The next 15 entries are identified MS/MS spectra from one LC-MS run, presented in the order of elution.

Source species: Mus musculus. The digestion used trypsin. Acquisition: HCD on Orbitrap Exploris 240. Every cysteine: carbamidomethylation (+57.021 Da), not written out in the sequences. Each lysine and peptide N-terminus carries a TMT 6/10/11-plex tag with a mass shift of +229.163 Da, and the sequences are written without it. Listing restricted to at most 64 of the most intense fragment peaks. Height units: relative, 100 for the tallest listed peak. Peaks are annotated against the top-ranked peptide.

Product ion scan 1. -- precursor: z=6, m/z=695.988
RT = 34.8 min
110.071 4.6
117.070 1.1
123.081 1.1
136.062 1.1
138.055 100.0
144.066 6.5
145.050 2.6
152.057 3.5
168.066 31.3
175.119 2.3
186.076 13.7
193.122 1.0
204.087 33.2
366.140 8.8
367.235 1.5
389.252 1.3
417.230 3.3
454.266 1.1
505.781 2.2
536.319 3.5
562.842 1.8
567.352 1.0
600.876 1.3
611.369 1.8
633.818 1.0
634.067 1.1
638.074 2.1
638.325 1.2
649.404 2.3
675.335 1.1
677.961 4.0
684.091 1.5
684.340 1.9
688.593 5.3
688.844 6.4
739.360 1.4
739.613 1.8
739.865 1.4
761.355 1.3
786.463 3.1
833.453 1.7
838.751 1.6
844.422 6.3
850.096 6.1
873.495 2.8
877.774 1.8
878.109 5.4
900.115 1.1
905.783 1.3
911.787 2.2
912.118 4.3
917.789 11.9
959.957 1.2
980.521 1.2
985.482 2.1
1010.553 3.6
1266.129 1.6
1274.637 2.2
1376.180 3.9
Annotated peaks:
175.12	y1
389.25	y3
536.32	y4
649.40	y5
786.46	y6
873.50	y7
1010.55	y8
505.78	y8^2+
367.24	b1
454.27	b2
567.35	b3
833.45	b5
417.23	b5^2+
980.52	b6
761.36	b11-17^2+
138.06	ox HexNAc fragment
144.07	ox HexNAc fragment
168.07	ox HexNAc-2H2O
186.08	ox HexNAc-H2O
204.09	ox HexNAc
366.14	ox HexHexNAc
688.59	Y1^4+
739.36	Y2^4+
850.10	Y0^3+
917.79	Y1^3+
985.48	Y2^3+
1274.64	Y0^2+
1376.18	Y1^2+
110.07	immonium H
688.84	Y1^4+ isotope
739.61	Y2^4+ isotope
739.87	Y2^4+ 2nd isotope
Peptide call: HSIEHFNNNTDHSHLFTLR with an N-glycan of about 1623 Da, composition not settled (prob. 0.90)
Precursor neutral mass: 4169.884 Da

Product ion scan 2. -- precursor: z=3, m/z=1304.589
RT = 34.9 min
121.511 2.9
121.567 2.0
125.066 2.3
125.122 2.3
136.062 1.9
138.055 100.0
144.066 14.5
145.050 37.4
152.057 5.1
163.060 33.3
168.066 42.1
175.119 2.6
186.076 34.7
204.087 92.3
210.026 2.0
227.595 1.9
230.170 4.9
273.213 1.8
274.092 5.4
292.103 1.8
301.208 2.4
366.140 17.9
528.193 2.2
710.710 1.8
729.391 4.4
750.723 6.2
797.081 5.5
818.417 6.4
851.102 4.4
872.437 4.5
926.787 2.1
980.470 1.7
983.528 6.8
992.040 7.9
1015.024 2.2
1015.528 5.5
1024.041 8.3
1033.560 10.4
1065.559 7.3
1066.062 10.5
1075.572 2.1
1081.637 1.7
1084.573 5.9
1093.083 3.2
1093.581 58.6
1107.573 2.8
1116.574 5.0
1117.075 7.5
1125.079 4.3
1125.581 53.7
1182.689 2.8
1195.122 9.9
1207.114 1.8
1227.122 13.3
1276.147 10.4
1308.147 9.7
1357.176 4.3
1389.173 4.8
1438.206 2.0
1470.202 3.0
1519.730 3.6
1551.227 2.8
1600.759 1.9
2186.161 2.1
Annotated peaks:
175.12	y1
1081.64	y7
1182.69	y8
301.21	b1
273.21	a1
138.06	ox HexNAc fragment
144.07	ox HexNAc fragment
168.07	ox HexNAc-2H2O
186.08	ox HexNAc-H2O
204.09	ox HexNAc
366.14	ox HexHexNAc
528.19	ox Hex2HexNAc
750.72	Y1^3+
818.42	Y2^3+
872.44	Y3^3+
980.47	Y5^3+
1024.04	Y0^2+
1125.58	Y1^2+
1227.12	Y2^2+
1308.15	Y3^2+
1389.17	Y4^2+
1470.20	Y5^2+
230.17	tag ion
Peptide call: AM[Oxidation]SSNETAAYKIMR with an N-glycan of about 1865 Da, composition not settled (prob. 0.90)
Precursor neutral mass: 3910.745 Da

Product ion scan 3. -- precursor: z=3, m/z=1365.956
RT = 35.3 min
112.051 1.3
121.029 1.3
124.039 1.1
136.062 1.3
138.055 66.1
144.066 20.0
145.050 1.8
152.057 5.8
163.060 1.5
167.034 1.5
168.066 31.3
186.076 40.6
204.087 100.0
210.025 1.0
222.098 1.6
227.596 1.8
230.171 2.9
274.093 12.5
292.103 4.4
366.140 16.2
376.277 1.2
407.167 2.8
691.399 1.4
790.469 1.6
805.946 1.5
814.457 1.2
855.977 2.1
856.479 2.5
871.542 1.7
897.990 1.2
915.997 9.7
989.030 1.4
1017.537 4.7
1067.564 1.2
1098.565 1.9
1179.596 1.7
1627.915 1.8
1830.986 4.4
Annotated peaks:
376.28	y1
691.40	b4
790.47	b5
138.06	ox HexNAc fragment
144.07	ox HexNAc fragment
168.07	ox HexNAc-2H2O
186.08	ox HexNAc-H2O
204.09	ox HexNAc
366.14	ox HexHexNAc
814.46	Y0^2+
916.00	Y1^2+
989.03	Y1+Fuc^2+
1017.54	Y2^2+
1098.57	Y3^2+
1179.60	Y4^2+
1627.92	Y0
1830.99	Y1
230.17	tag ion
Peptide call: SQFVVSSNSSK, glycosylated (about 2467 Da of glycan, composition uncertain), taking the precursor as the M+1 isotope peak (prob. 0.90)
Precursor neutral mass: 4094.846 Da

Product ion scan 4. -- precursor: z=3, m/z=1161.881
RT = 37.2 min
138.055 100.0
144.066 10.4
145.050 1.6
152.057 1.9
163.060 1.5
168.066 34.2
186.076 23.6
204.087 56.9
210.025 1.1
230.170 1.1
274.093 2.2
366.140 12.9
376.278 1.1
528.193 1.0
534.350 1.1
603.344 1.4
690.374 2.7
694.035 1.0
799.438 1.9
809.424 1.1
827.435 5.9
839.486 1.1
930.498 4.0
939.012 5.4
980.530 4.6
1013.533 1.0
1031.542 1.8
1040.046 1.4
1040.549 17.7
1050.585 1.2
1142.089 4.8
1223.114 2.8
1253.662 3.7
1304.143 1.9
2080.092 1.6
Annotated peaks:
376.28	y1
534.35	y3
839.49	y6
1050.59	y8
603.34	b3
690.37	b4
827.44	b5
809.42	b5-18
799.44	a5
138.06	ox HexNAc fragment
144.07	ox HexNAc fragment
168.07	ox HexNAc-2H2O
186.08	ox HexNAc-H2O
204.09	ox HexNAc
366.14	ox HexHexNAc
528.19	ox Hex2HexNAc
694.04	Y1^3+
939.01	Y0^2+
1040.55	Y1^2+
1142.09	Y2^2+
1223.11	Y3^2+
1304.14	Y4^2+
2080.09	Y1
230.17	tag ion
Peptide call: IMESHPNGTFSAK with an N-glycan of about 1607 Da, composition not settled (prob. 0.90)
Precursor neutral mass: 3482.621 Da

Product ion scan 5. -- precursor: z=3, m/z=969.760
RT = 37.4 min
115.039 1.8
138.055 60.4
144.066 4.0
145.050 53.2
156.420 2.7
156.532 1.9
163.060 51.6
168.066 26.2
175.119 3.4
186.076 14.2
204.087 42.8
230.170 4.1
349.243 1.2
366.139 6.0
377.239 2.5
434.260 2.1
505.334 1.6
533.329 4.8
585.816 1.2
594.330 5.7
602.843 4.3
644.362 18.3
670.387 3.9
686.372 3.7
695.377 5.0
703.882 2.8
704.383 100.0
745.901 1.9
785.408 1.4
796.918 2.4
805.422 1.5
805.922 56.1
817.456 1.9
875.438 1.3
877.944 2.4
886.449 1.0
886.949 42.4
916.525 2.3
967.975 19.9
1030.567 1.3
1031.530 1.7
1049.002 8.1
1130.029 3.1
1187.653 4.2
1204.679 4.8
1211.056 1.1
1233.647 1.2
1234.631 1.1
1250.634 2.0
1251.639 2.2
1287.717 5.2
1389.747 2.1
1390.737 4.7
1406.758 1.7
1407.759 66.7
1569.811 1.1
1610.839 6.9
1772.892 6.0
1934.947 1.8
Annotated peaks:
175.12	y1
377.24	b1
434.26	b2
533.33	b3
670.39	b4
817.46	b5
916.53	b6
1030.57	b7
349.24	a1
505.33	a3
138.06	ox HexNAc fragment
144.07	ox HexNAc fragment
168.07	ox HexNAc-2H2O
186.08	ox HexNAc-H2O
204.09	ox HexNAc
366.14	ox HexHexNAc
602.84	Y0^2+
704.38	Y1^2+
805.92	Y2^2+
886.95	Y3^2+
967.98	Y4^2+
1049.00	Y5^2+
1204.68	Y0
1407.76	Y1
1610.84	Y2
1772.89	Y3
1934.95	Y4
230.17	tag ion
Peptide call: FGVHFVN[Glycan:HexNAc2Hex8]R (prob. 0.90)
Calculated monoisotopic mass: 2906.2529 Da | Share of listed intensity explained: 72% | Bonds covered: 7 of 7 | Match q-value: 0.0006 | Precursor neutral mass: 2906.258 Da

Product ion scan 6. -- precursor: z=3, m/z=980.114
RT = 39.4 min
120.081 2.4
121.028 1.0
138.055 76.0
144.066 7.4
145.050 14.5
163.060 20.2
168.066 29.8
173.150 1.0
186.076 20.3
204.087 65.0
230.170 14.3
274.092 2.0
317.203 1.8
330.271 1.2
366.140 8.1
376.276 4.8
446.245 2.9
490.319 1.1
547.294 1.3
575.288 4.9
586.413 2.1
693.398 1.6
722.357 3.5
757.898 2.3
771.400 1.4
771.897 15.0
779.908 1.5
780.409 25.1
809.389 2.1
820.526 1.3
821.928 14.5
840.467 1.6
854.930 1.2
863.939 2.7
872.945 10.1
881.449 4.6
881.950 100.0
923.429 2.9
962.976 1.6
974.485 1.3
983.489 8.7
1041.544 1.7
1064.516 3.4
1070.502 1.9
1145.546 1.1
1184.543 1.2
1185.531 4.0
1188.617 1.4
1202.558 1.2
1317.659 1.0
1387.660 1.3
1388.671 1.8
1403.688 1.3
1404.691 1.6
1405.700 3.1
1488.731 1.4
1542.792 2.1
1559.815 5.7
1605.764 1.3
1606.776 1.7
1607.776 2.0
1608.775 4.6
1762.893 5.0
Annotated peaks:
376.28	y1
490.32	y2
317.20	b1
446.25	b2
575.29	b3
722.36	b4
809.39	b5
923.43	b6
1070.50	b7
1184.54	b8
547.29	a3
138.06	ox HexNAc fragment
144.07	ox HexNAc fragment
168.07	ox HexNAc-2H2O
186.08	ox HexNAc-H2O
204.09	ox HexNAc
366.14	ox HexHexNAc
780.41	Y0^2+
881.95	Y1^2+
983.49	Y2^2+
1064.52	Y3^2+
1145.55	Y4^2+
1559.82	Y0
1762.89	Y1
120.08	immonium F
230.17	tag ion
Peptide call: SEEFSNFNK carrying about 1379 Da of N-glycan of unsettled composition (prob. 0.90)
Precursor neutral mass: 2937.320 Da

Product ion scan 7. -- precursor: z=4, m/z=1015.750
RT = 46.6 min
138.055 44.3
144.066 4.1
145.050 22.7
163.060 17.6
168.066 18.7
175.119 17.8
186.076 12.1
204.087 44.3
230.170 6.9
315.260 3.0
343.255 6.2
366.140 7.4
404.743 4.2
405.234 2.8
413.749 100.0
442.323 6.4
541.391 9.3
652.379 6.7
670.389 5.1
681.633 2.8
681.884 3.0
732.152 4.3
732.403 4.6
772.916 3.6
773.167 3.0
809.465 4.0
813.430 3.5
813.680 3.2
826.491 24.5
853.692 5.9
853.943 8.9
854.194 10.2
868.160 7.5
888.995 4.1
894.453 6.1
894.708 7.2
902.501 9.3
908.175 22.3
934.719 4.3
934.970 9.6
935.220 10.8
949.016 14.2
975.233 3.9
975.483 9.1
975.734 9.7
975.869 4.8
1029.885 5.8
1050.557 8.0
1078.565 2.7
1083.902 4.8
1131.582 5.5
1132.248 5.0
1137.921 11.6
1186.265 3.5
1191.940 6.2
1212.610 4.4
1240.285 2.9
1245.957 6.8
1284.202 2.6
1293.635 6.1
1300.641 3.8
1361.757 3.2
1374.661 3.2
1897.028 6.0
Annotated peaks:
175.12	y1
826.49	y7
413.75	y7^2+
343.26	b1
442.32	b2
541.39	b3
809.47	y7-17
404.74	y7-18^2+
405.23	y7-17^2+
315.26	a1
138.06	ox HexNAc fragment
144.07	ox HexNAc fragment
168.07	ox HexNAc-2H2O
186.08	ox HexNAc-H2O
204.09	ox HexNAc
366.14	ox HexHexNAc
732.15	Y2^4+
853.69	Y5^4+
908.18	Y1^3+
975.87	Y2^3+
1029.89	Y3^3+
1083.90	Y4^3+
1137.92	Y5^3+
652.38	int(PTSPLR)
230.17	tag ion
732.40	Y2^4+ isotope
853.94	Y5^4+ isotope
854.19	Y5^4+ 2nd isotope
Peptide call: IVVPLNNREN[Glycan:HexNAc2Hex7]ISDPTSPLRR (prob. 0.90)
Calculated monoisotopic mass: 4058.9468 Da | Share of listed intensity explained: 64% | Bonds covered: 5 of 19 | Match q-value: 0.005 | Precursor neutral mass: 4058.971 Da

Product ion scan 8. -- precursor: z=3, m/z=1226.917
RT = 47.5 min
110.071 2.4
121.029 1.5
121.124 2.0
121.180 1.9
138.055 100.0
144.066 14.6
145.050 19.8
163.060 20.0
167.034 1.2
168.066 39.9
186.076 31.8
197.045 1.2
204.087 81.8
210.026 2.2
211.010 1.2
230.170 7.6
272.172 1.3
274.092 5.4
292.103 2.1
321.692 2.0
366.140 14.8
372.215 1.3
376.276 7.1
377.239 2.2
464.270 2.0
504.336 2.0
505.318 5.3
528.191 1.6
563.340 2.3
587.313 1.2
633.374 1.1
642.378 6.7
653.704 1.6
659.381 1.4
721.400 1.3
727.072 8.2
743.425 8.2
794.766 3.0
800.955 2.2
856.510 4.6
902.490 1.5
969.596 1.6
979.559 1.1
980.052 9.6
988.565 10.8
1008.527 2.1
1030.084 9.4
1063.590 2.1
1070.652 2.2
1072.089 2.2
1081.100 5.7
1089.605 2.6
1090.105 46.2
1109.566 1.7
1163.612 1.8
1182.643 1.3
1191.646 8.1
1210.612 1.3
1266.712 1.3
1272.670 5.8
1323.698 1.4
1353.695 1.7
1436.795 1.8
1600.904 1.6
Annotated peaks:
376.28	y1
505.32	y2
642.38	y3
321.69	y3^2+
743.43	y4
372.22	y4^2+
856.51	y5
969.60	y6
377.24	b1
464.27	b2
563.34	b3
138.06	ox HexNAc fragment
144.07	ox HexNAc fragment
168.07	ox HexNAc-2H2O
186.08	ox HexNAc-H2O
204.09	ox HexNAc
366.14	ox HexHexNAc
528.19	ox Hex2HexNAc
727.07	Y1^3+
794.77	Y2^3+
988.57	Y0^2+
1090.11	Y1^2+
1191.65	Y2^2+
1272.67	Y3^2+
1353.70	Y4^2+
110.07	immonium H
230.17	tag ion
Peptide call: FSVNQTTLLTHEK carrying about 1703 Da of N-glycan of unsettled composition (prob. 0.90)
Precursor neutral mass: 3677.729 Da

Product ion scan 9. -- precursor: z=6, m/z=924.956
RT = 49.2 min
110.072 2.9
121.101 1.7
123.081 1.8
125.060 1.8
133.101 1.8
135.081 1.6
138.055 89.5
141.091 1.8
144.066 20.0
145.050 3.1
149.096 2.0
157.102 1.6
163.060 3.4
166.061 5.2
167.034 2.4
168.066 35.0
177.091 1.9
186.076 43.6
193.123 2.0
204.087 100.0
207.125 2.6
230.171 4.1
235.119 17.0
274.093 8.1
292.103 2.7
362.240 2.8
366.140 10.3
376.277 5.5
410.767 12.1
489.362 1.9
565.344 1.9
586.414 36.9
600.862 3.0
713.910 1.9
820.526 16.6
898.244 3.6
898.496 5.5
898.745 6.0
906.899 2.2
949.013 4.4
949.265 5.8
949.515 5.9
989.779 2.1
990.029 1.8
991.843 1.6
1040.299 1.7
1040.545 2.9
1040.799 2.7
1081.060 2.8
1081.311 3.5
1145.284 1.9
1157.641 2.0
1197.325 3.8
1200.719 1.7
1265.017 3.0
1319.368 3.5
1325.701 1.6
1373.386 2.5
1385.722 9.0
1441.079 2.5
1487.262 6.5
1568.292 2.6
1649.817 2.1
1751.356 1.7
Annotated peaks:
376.28	y1
489.36	y2
586.41	y3
362.24	y4^2+
820.53	y5
410.77	y5^2+
565.34	b5^2+
1200.72	b6
600.86	b6^2+
713.91	b8^2+
138.06	ox HexNAc fragment
144.07	ox HexNAc fragment
168.07	ox HexNAc-2H2O
186.08	ox HexNAc-H2O
204.09	ox HexNAc
274.09	ox NeuAc-H2O
292.10	ox NeuAc
366.14	ox HexHexNAc
898.24	Y1^4+
949.01	Y2^4+
1197.33	Y1^3+
1265.02	Y2^3+
207.13	int(PH-28)
235.12	int(PH)
110.07	immonium H
230.17	tag ion
898.50	Y1^4+ isotope
898.75	Y1^4+ 2nd isotope
949.27	Y2^4+ isotope
949.52	Y2^4+ 2nd isotope
Peptide call: ENIWKAPEPVEIRENSTDPHPIK plus an N-glycan near 2158 Da; its composition is open (prob. 0.90)
Precursor neutral mass: 5543.692 Da

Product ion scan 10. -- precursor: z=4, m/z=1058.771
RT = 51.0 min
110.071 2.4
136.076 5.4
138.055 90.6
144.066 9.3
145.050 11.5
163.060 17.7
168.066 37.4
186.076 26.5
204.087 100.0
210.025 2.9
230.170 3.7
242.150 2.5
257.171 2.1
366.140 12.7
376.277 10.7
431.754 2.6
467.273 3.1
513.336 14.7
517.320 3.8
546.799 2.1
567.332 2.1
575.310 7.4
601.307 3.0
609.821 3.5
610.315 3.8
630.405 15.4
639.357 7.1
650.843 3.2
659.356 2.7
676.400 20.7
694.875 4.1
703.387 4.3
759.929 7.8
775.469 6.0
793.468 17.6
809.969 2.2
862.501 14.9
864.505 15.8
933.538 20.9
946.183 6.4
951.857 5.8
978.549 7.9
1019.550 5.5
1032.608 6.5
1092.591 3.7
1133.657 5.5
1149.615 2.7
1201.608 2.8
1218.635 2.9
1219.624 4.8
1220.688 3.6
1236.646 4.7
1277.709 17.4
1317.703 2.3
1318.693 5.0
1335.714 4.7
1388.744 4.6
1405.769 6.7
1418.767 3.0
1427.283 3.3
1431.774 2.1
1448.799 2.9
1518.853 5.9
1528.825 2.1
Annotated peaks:
376.28	y1
513.34	y2
257.17	y2^2+
676.40	y3
775.47	y4
862.50	y5
431.75	y5^2+
933.54	y6
467.27	y6^2+
1032.61	y7
1133.66	y8
567.33	y8^2+
1220.69	y9
1277.71	y10
639.36	y10^2+
1405.77	y11
703.39	y11^2+
1518.85	y12
759.93	y12^2+
517.32	b3
630.41	b4
793.47	b5
864.51	b6
978.55	b7
1092.59	b8
1149.62	b9
1236.65	b10
1335.71	b11
1448.80	b12
1388.74	y11-17
694.88	y11-17^2+
1218.64	b10-18
1317.70	b11-18
1318.69	b11-17
1431.77	b12-17
138.06	ox HexNAc fragment
144.07	ox HexNAc fragment
168.07	ox HexNAc-2H2O
186.08	ox HexNAc-H2O
204.09	ox HexNAc
366.14	ox HexHexNAc
951.86	Y0^3+
1019.55	Y1^3+
1427.28	Y0^2+
1528.83	Y1^2+
242.15	int(LQ)
110.07	immonium H
136.08	immonium Y
230.17	tag ion
Peptide call: VSTLYANNGSVLQGSTVASVYHK plus an N-glycan near 1379 Da; its composition is open (prob. 0.90)
Precursor neutral mass: 4231.055 Da

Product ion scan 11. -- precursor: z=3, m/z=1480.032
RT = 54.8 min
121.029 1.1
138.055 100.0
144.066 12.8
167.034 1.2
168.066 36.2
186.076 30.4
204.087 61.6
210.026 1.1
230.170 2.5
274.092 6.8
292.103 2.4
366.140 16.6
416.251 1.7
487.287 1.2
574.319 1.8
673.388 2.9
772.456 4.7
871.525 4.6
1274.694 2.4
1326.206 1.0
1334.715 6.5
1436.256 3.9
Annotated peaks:
416.25	b1
487.29	b2
574.32	b3
673.39	b4
772.46	b5
871.53	b6
138.06	ox HexNAc fragment
144.07	ox HexNAc fragment
168.07	ox HexNAc-2H2O
186.08	ox HexNAc-H2O
204.09	ox HexNAc
366.14	ox HexHexNAc
1334.72	Y1^2+
1436.26	Y2^2+
230.17	tag ion
Peptide call: WASVVVPLGKEQNYTCR with an N-glycan of about 1972 Da, composition not settled, taking the precursor as the M+1 isotope peak (prob. 0.90)
Precursor neutral mass: 4437.074 Da

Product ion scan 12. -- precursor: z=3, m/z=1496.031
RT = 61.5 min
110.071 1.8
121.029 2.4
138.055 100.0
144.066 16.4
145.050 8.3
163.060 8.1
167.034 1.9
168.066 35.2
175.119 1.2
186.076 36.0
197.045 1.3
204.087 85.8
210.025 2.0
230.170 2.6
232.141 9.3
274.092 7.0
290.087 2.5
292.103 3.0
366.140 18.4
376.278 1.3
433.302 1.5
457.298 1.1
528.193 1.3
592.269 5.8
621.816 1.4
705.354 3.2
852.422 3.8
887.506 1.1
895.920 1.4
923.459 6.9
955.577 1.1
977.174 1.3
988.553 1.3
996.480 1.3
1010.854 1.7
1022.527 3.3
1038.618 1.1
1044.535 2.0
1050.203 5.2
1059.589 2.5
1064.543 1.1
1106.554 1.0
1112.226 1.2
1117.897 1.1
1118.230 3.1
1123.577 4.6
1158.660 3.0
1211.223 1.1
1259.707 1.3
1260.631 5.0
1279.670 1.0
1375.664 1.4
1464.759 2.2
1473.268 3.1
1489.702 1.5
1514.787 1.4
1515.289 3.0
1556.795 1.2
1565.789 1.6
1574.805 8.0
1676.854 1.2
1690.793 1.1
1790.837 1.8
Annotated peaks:
175.12	y1
232.14	y2
592.27	y6
705.35	y7
852.42	y8
923.46	y9
1022.53	y10
1123.58	y11
1260.63	y12
1375.66	y13
1489.70	y14
1790.84	y17
895.92	y17^2+
457.30	b3
955.58	b8
1106.55	y11-17
621.82	y12-18^2+
1038.62	b9-18
138.06	ox HexNAc fragment
144.07	ox HexNAc fragment
168.07	ox HexNAc-2H2O
186.08	ox HexNAc-H2O
204.09	ox HexNAc
366.14	ox HexHexNAc
528.19	ox Hex2HexNAc
1050.20	Y1^3+
1117.90	Y2^3+
1473.27	Y0^2+
1574.81	Y1^2+
110.07	immonium H
230.17	tag ion
1118.23	Y2^3+ isotope
Peptide call: GGLNLTAVTVTAENDHTVAFLGTSDGR plus an N-glycan near 1541 Da; its composition is open (prob. 0.90)
Precursor neutral mass: 4485.071 Da

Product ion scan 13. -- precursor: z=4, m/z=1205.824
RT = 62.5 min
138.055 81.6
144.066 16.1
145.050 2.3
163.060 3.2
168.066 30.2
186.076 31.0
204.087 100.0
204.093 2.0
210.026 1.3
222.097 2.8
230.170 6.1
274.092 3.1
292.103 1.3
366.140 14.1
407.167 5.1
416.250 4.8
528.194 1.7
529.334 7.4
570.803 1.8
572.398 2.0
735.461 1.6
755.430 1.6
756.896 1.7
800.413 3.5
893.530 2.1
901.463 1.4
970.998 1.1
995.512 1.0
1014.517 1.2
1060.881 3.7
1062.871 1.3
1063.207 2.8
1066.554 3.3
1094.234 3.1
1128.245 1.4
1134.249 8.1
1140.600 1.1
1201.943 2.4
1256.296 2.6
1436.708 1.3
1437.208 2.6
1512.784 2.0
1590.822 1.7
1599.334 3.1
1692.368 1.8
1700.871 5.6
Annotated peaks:
572.40	y3
735.46	y4
893.53	y6
416.25	b1
529.33	b2
755.43	b4
1140.60	b7
570.80	b7^2+
1512.78	b10
756.90	b10^2+
800.41	b11^2+
971.00	b14^2+
1014.52	b15^2+
138.06	ox HexNAc fragment
144.07	ox HexNAc fragment
168.07	ox HexNAc-2H2O
186.08	ox HexNAc-H2O
204.09	ox HexNAc
366.14	ox HexHexNAc
528.19	ox Hex2HexNAc
1066.55	Y0^3+
1134.25	Y1^3+
1201.94	Y2^3+
1599.33	Y0^2+
1700.87	Y1^2+
230.17	tag ion
Peptide call: WIPENRDCLVSPPFSYNGTYKPV, glycosylated (about 1623 Da of glycan, composition uncertain) (prob. 0.90)
Precursor neutral mass: 4819.267 Da

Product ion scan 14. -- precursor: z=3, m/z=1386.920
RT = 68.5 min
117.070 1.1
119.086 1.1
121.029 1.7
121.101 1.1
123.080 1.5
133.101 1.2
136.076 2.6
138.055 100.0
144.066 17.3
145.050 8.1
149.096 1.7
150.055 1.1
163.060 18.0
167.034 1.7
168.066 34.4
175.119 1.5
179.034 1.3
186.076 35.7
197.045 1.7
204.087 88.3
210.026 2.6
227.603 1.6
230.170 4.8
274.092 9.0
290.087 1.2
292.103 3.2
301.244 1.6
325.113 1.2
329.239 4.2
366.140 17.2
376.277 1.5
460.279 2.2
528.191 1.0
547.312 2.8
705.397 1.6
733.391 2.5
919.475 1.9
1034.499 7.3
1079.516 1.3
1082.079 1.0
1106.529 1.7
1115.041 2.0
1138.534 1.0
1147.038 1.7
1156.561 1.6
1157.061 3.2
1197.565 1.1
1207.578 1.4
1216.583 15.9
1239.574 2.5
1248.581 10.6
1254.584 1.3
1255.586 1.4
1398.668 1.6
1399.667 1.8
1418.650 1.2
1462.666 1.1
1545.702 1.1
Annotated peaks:
175.12	y1
329.24	b1
460.28	b2
547.31	b3
733.39	b4
919.48	b5
1034.50	b6
1197.57	b7
1254.58	b8
1545.70	b10
301.24	a1
705.40	a4
138.06	ox HexNAc fragment
144.07	ox HexNAc fragment
168.07	ox HexNAc-2H2O
186.08	ox HexNAc-H2O
204.09	ox HexNAc
366.14	ox HexHexNAc
528.19	ox Hex2HexNAc
1147.04	Y0^2+
1248.58	Y1^2+
136.08	immonium Y
230.17	tag ion
1255.59	b8 isotope
Peptide call: VMSWWDYGYQIAGM[Oxidation]ANR plus an N-glycan near 1865 Da; its composition is open, taking the precursor as the M+1 isotope peak (prob. 0.90)
Precursor neutral mass: 4157.738 Da

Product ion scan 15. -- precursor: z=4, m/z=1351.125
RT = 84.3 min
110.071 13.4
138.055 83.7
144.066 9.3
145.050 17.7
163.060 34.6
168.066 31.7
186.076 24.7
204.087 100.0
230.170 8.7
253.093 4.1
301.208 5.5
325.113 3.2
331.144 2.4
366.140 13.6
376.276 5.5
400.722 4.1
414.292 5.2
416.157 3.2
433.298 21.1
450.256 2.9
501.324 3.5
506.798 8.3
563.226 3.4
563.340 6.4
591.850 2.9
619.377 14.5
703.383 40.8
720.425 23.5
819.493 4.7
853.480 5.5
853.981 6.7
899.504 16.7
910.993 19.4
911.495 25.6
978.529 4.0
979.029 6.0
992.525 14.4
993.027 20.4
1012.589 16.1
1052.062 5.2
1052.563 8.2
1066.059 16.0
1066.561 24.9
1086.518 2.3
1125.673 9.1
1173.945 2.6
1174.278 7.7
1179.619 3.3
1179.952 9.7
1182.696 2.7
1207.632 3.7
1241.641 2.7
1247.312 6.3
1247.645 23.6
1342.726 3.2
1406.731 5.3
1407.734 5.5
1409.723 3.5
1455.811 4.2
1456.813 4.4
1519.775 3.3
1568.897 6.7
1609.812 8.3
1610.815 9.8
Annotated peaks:
376.28	y1
433.30	y2
619.38	y3
720.43	y4
819.49	y5
1406.73	y11
301.21	b1
414.29	b2
501.32	b3
703.38	b5
899.50	b7
1012.59	b8
1125.67	b9
1182.70	b10
1342.73	b11
1455.81	b12
1568.90	b13
853.48	b14^2+
910.99	b15^2+
992.53	b16^2+
1066.06	b17^2+
1609.81	y27-18^2+
138.06	ox HexNAc fragment
144.07	ox HexNAc fragment
168.07	ox HexNAc-2H2O
186.08	ox HexNAc-H2O
204.09	ox HexNAc
366.14	ox HexHexNAc
1179.62	Y0^3+
1247.31	Y1^3+
253.09	int(HD)
331.14	int(IGC)
416.16	int(HDY)
563.23	int(HDYF)
110.07	immonium H
230.17	tag ion
853.98	b14^2+ isotope
911.50	b15^2+ isotope
993.03	b16^2+ isotope
1066.56	b17^2+ isotope
1179.95	Y0^3+ isotope
1247.65	Y1^3+ isotope
1407.73	y11 isotope
1456.81	b12 isotope
Peptide call: ALSSDPVIIGCLIHDYFPSGTMN[Glycan:HexNAc2Hex9]VTWGK (prob. 0.90)
Calculated monoisotopic mass: 5400.4591 Da | Share of listed intensity explained: 83% | Bonds covered: 20 of 27 | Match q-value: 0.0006 | Precursor neutral mass: 5400.471 Da